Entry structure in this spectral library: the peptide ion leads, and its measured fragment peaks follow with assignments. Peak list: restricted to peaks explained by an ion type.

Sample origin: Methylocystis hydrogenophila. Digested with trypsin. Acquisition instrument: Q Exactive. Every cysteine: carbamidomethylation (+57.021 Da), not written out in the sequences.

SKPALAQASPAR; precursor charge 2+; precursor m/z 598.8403
[84.05, 2] <immonium Q-NH3>
[84.08, 13] <immonium K-NH3>
[86.10, 7] <immonium L/I>
[101.07, 2] <immonium Q>
[141.10, 9] <int(PA-CO)>
[157.13, 1] <int(AL-CO)>
[159.08, 2] <int(AS)>
[169.10, 25] <int(PA)>
[175.12, 10] <y1>
[185.13, 2] <int(AL)>
[198.12, 9] <b2-H2O>
[199.11, 4] <b2-NH3>
[200.10, 2] <int(AQ)>
[216.13, 32] <b2>
[276.17, 2] <b6-NH3^2+>
[282.18, 14] <int(PAL)>
[313.19, 2] <b3>
[315.17, 1] <y6^2+>
[343.21, 5] <y3>
[353.22, 9] <int(PALA)>
[384.22, 2] <b4>
[430.24, 10] <y4>
[481.28, 3] <int(PALAQ)>
[482.77, 2] <y10-NH3^2+>
[491.28, 100] <y10^2+>
[497.31, 2] <b5>
[501.28, 14] <y5>
[555.33, 4] <y11^2+>
[629.34, 21] <y6>
[700.37, 36] <y7>
[813.46, 22] <y8>
[884.49, 13] <y9>
[981.55, 92] <y10>
Chance of being right: 99%

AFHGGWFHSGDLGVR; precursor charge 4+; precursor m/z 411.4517
[120.08, 21] <immonium F>
[129.10, 16] <int(GV-CO)>
[157.10, 4] <int(GV)>
[158.09, 12] <y1-NH3>
[159.09, 8] <immonium W>
[175.12, 50] <y1>
[191.12, 11] <a2>
[195.09, 5] <int(HG)>
[257.16, 3] <y2-NH3>
[274.19, 28] <y2>
[285.13, 14] <int(FH)>
[314.18, 4] <y3-NH3>
[331.21, 100] <y3>
[338.16, 9] <b3-H2O>
[356.17, 16] <b3>
[397.15, 12] <int(HSGD)>
[413.20, 3] <b4>
[444.29, 7] <y4>
[470.71, 7] <b8^2+>
[514.23, 3] <b9^2+>
[533.74, 3] <b10-H2O^2+>
[542.74, 4] <b10^2+>
[591.25, 5] <b11-H2O^2+>
[600.25, 40] <b11^2+>
[616.34, 3] <y6>
[656.29, 4] <b6>
[703.37, 7] <y7>
[803.36, 9] <b7>
Chance of being right: 99%

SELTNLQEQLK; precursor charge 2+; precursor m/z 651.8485
[102.06, 3] <immonium E>
[129.10, 7] <y1-H2O>
[130.09, 7] <y1-NH3>
[147.11, 16] <y1>
[187.14, 8] <int(LT-CO)>
[189.09, 52] <a2>
[197.13, 4] <int(LT-H2O)>
[215.14, 14] <int(LT)>
[216.10, 5] <int(TN)>
[217.08, 100] <b2>
[260.20, 10] <y2>
[311.17, 4] <int(LTN-H2O)>
[329.18, 7] <int(LTN)>
[330.17, 16] <b3>
[370.24, 5] <y3-H2O>
[371.23, 4] <y3-NH3>
[388.26, 11] <y3>
[413.20, 6] <b4-H2O>
[431.21, 7] <b4>
[499.29, 4] <y4-H2O>
[517.30, 20] <y4>
[528.23, 4] <b5-NH3>
[534.81, 7] <y9-H2O^2+>
[627.34, 6] <y5-H2O>
[628.33, 10] <y5-NH3>
[643.34, 3] <p-NH3^2+>
[645.36, 28] <y5>
[658.34, 4] <b6>
[758.44, 26] <y6>
[855.46, 5] <y7-NH3>
[872.48, 41] <y7>
[955.52, 3] <y8-H2O>
[956.50, 6] <y8-NH3>
[973.53, 59] <y8>
[1069.59, 3] <y9-NH3>
[1086.61, 23] <y9>
Chance of being right: 99%

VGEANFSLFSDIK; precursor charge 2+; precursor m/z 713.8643
[102.06, 29] <immonium E>
[120.08, 28] <immonium F>
[129.10, 23] <a2>
[130.09, 11] <y1-NH3>
[147.11, 27] <y1>
[157.10, 53] <b2>
[159.08, 10] <int(GE-CO)>
[186.09, 9] <int(AN)>
[187.07, 30] <int(GE)>
[201.09, 14] <int(EA)>
[201.12, 26] <int(SL)>
[229.12, 15] <int(DI)>
[258.11, 30] <int(GEA)>
[258.14, 10] <a3>
[260.20, 37] <y2>
[286.14, 45] <b3>
[297.12, 9] <int(EAN-H2O)>
[315.13, 6] <int(EAN)>
[357.18, 13] <b4>
[372.15, 6] <int(GEAN)>
[375.22, 12] <y3>
[454.19, 25] <b5-NH3>
[462.26, 31] <y4>
[471.22, 8] <b5>
[601.26, 7] <b6-NH3>
[609.33, 39] <y5>
[664.33, 7] <y12^2+>
[722.41, 28] <y6>
[809.44, 100] <y7>
[938.50, 8] <y8-H2O>
[956.51, 47] <y8>
[1053.53, 8] <y9-NH3>
[1070.55, 49] <y9>
[1141.59, 44] <y10>
[1327.65, 31] <y12>
Chance of being right: 99%

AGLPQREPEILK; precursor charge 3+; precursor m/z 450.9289
[101.07, 4] <a2>
[129.07, 5] <b2>
[129.10, 17] <y1-H2O>
[130.09, 15] <y1-NH3>
[147.11, 25] <y1>
[226.12, 2] <int(PQ)>
[242.15, 4] <b3>
[242.19, 2] <y2-H2O>
[260.20, 13] <y2>
[340.19, 2] <int(PEI)>
[370.55, 17] <y9^3+>
[373.28, 4] <y3>
[382.22, 2] <int(PQR)>
[498.28, 2] <y8-NH3^2+>
[506.79, 5] <y8^2+>
[511.26, 5] <int(PQRE)>
[546.31, 3] <y9-H2O^2+>
[546.81, 4] <y9-NH3^2+>
[555.32, 100] <y9^2+>
[599.38, 4] <y5>
[611.86, 6] <y10^2+>
[640.37, 21] <y11^2+>
[737.36, 17] <int(PQREPE)>
[1109.63, 2] <y9>
Chance of being right: 99%